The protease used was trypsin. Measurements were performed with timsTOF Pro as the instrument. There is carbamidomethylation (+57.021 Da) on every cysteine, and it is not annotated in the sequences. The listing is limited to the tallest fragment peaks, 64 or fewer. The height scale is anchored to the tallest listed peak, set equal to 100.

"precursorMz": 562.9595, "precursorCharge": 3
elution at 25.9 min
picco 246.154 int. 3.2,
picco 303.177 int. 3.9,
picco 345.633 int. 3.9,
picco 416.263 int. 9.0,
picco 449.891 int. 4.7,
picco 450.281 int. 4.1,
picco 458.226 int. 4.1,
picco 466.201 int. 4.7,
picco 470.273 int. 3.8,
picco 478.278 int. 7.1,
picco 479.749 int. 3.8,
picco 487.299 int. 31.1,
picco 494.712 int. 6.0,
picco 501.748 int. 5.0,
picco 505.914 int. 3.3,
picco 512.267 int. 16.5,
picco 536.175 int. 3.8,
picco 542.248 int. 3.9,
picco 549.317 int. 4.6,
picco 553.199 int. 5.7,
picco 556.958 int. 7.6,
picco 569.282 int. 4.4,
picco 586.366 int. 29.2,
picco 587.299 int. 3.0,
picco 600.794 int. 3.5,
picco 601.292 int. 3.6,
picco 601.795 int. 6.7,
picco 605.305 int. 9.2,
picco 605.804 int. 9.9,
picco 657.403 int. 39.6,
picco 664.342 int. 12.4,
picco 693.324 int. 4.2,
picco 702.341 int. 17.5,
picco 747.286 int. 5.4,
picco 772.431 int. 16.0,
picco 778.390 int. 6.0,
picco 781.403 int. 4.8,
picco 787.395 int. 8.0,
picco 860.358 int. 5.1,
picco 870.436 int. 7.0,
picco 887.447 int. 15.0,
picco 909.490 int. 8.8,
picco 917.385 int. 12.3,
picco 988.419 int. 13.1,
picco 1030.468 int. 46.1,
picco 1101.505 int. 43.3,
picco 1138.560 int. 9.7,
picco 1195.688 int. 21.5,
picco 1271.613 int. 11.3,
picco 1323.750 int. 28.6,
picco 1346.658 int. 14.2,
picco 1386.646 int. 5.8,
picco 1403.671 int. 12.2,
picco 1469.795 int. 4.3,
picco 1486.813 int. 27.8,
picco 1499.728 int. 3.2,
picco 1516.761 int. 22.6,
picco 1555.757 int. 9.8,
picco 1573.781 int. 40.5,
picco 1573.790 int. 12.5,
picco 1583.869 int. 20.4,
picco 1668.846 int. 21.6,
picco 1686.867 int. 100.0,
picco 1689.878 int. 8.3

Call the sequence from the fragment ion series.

The precursor at m/z 562.9595 with charge 3+ has a neutral mass of 1685.857 Da.

y series, read from the C-terminus, beginning at water plus a proton (19.018):
y2 246.154: +227.136 = a gap that may be A + R, or L/I + N, or Q + V (this step gives no order)
y3 303.177: +57.023 = G
y4 416.263: +113.086 = L/I
y5 487.299: +71.036 = A
y6 586.366: +99.067 = V
y7 657.403: +71.037 = A
y8 772.431: +115.028 = D
y9 909.490: +137.059 = H
y11 1138.560: +229.070 = a gap that may be D + N (this step gives no order)
y13 1346.658: +208.098 = a gap that may be A + H (this step gives no order)
y14 1403.671: +57.013 = G
y15 1516.761: +113.090 = L/I
y16 1573.781: +57.020 = G
Difference between MH+ and the last y ion: 113.08 = L/I

b ions, from the N-terminus, starting at a proton (1.007):
b? 478.278: +477.271 = an unread stretch
b? 549.317: +71.039 = A
b? 664.342: +115.025 = D
b? 778.390: +114.048 = N
b? 1030.468: +252.078 = a gap that may be D + H (this step gives no order)
b? 1101.505: +71.037 = A
b? 1271.613: +170.108 = a gap that may be A + V, or G + L/I (this step gives no order)

The complement of y 1346.658 lies 137.06 from b 478.278: H

Partial sequence: LGLGHADNHDAVALG[227.136 Da]. Mass does not tell L from I, so L stands for either.

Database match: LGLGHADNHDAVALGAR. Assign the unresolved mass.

Gap 227.136 -> AR (227.138)
Whole peptide: calculated 1685.860 Da, measured 1685.857.

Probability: 0.99
Ions assigned:
246.154 → y2
303.177 → y3
416.263 → y4
450.281 → a5
458.226 → b9^2
470.273 → y5-NH3
478.278 → b5
487.299 → y5
512.267 → y10^2
542.248 → b11-H2O^2
549.317 → b6
556.958 → precursor-H2O^3
586.366 → y6
600.794 → b12^2
601.292 → b12^2 iso1
605.305 → y12^2
605.804 → y12^2 iso1
657.403 → y7
664.342 → b7
702.341 → y14^2
772.431 → y8
778.390 → b8
787.395 → y16^2
909.490 → y9
1030.468 → b10
1101.505 → b11
1138.560 → y11
1271.613 → b13
1346.658 → y13
1386.646 → y14-NH3
1403.671 → y14
1499.728 → y15-NH3
1516.761 → y15
1555.757 → y16-H2O
1573.781 → y16
1686.867 → precursor
Apparently also in the isolation window: TPYQGGTPRPILQTR, 3+, precursor 562.31. Ions: y11 1195.688, y12 1323.750, y13 1486.813, y14 1583.869